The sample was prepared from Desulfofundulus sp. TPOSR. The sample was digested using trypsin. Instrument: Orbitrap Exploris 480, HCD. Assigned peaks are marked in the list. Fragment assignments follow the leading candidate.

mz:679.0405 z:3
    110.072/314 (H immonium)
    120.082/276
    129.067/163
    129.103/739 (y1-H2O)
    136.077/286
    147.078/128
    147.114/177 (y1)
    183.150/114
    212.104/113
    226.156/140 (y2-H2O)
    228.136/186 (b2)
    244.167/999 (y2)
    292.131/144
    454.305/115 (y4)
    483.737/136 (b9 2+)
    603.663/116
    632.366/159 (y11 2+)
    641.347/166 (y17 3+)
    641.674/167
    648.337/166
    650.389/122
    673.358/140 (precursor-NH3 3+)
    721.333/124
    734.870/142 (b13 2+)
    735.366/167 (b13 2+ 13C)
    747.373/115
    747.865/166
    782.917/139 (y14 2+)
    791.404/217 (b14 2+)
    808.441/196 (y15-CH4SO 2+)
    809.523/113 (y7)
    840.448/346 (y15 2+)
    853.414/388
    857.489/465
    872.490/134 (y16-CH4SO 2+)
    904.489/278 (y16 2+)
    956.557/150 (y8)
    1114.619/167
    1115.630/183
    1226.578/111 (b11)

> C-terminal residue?
Lysine, i.e. K.

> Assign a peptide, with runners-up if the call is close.
LNKDDSVHGIM[+15.9949]IELPLPK 0.99